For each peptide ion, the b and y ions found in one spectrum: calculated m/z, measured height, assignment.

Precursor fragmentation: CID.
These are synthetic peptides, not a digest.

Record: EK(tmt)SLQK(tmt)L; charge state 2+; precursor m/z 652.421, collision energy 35
344.216	2	b4++
365.755	1	y4++
408.245	4	b5++
487.308	49	b2
489.360	47	y2
574.340	61	b3
586.874	100	b6++
587.900	90	y6++
617.418	44	y3
687.424	25	b4
730.502	31	y4
815.482	39	b5
817.534	74	y5

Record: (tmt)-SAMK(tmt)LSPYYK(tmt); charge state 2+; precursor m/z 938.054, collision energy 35
317.202	4	b1
376.276	29	y1
388.239	6	b2
495.315	2	b5++
519.280	7	b3
538.831	5	b6++
539.339	23	y2
587.357	2	b7++
668.889	18	b8++
678.918	11	y7++
702.402	7	y3
744.438	12	y8++
750.420	11	b9++
779.957	30	y9++
799.455	100	y4
876.538	57	b4
886.487	82	y5
989.622	56	b5
999.571	37	y6
1076.654	69	b6
1173.707	1	b7
1336.770	18	b8
1356.829	11	y7
1487.870	9	y8
1499.833	25	b9
1558.907	5	y9

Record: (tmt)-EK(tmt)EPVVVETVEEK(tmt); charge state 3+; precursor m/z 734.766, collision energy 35
317.684	19	y3++
359.213	19	b1
367.218	6	y4++
376.276	56	y1
417.742	7	y5++
423.260	28	b3++
471.787	15	b4++
505.318	52	y2
521.321	61	b5++
531.798	9	y7++
570.855	89	b6++
581.332	11	y8++
620.389	80	b7++
630.866	6	y9++
634.361	61	y3
679.392	11	y10++
684.911	100	b8++
716.471	69	b2
784.969	9	b10++
834.477	52	y5
845.513	9	b3
849.490	43	b11++
914.011	26	b12++
922.543	11	y12++
963.520	43	y6
1041.635	11	b5
1062.588	20	y7
1140.703	11	b6
1161.656	9	y8
1239.771	9	b7
1260.725	2	y9
1357.778	4	y10
1368.814	6	b8

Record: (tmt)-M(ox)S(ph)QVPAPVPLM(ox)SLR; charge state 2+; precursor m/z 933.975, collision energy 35
375.235	3	y3
377.206	9	b1
416.241	2	y7++
464.768	1	y8++
500.286	5	y9++
544.204	4	b2
635.354	5	y5
662.376	2	y12++
672.263	5	b3
732.407	36	y6
745.875	24	y13++
771.331	67	b4
831.476	24	y7
868.384	5	b5
939.421	3	b6
999.566	5	y9
1036.474	2	b7
1096.618	100	y10
1135.542	26	b8
1195.687	13	y11
1232.595	2	b9
1323.745	11	y12
1490.744	6	y13
1492.714	3	b11
1692.830	3	b13

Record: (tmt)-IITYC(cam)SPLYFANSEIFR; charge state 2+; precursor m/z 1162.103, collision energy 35
343.254	22	b1
435.271	7	y3
456.338	46	b2
492.251	10	y8++
557.386	40	b3
564.314	3	y4
651.346	8	y5
678.851	2	y11++
720.449	29	b4
722.367	17	y12++
765.389	11	y6
836.426	26	y7
880.480	46	b5
967.512	47	b6
983.495	56	y8
1064.565	2	b7
1146.558	9	y9
1177.649	29	b8
1259.642	7	y10
1340.712	49	b9
1356.695	100	y11
1443.727	63	y12
1487.781	16	b10
1558.818	9	b11
1603.757	59	y13
1672.861	5	b12
1759.893	2	b13
1766.821	32	y14
1867.868	47	y15
1888.935	4	b14
1980.952	36	y16

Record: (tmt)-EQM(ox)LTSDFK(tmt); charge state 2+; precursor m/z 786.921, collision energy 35
359.213	10	b1
376.276	8	y1
487.271	10	b2
523.344	100	y2
634.307	4	b3
638.371	5	y3
725.403	12	y4
747.391	5	b4
826.451	13	y5
848.439	4	b5
935.471	2	b6
939.535	9	y6
1050.497	48	b7
1086.570	2	y7
1197.566	4	b8
1214.629	3	y8

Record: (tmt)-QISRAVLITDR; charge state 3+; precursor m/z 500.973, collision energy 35
175.119	12	y1
358.229	13	b1
358.719	1	y6++
391.194	3	y3
393.245	2	b5++
442.779	7	b6++
471.313	5	b2
472.288	3	y8++
555.863	10	b8++
558.345	2	b3
572.346	3	y10++
606.387	7	b9++
617.362	9	y5
663.901	100	b10++
716.430	3	y6
787.467	5	y7

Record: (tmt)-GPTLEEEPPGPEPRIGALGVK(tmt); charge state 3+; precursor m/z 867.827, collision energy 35
287.192	1	b1
376.276	5	y1
485.292	2	b3
532.366	4	y3
570.377	45	y9++
598.376	4	b4
645.450	2	y4
683.424	3	y11++
711.935	5	y12++
716.487	1	y5
727.419	9	b5
760.462	4	y13++
773.508	4	y6
808.988	100	y14++
856.461	10	b6
873.509	4	y15++
886.592	3	y7
938.031	10	y16++
985.504	71	b7
1002.552	7	y17++
1035.557	2	b18++
1059.094	3	y18++
1064.068	3	b19++
1082.557	2	b8
1113.602	5	b20++
1139.746	4	y9
1158.144	10	y20++
1236.631	2	b10
1422.863	1	y12
1462.726	14	b12
1519.916	1	y13
1616.969	2	y14

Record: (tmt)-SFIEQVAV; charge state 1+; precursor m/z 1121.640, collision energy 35
464.271	7	b2
577.355	12	b3
706.397	23	b4
834.456	62	b5
933.524	100	b6
1004.561	65	b7

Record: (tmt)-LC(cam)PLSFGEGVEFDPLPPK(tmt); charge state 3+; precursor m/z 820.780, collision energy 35
285.694	44	y3++
343.254	6	b1
376.276	35	y1
390.763	26	y5++
448.276	4	y6++
473.328	25	y2
503.285	11	b2
521.810	7	y7++
570.381	100	y3
586.332	8	y8++
600.338	5	b3
635.866	4	y9++
664.377	6	y10++
683.465	10	y4
713.422	19	b4
757.409	12	y12++
780.518	80	y5
800.454	37	b5
830.943	2	y13++
874.459	1	y14++
895.545	25	y6
931.001	1	y15++
947.522	36	b6
979.527	2	y16++
1004.544	4	b7
1042.613	14	y7
1059.543	3	y17++
1133.586	8	b8
1171.656	4	y8
1190.608	4	b9
1270.724	2	y9
1289.676	10	b10
1418.719	5	b11
1565.787	4	b12
1680.814	9	b13
1890.951	7	b15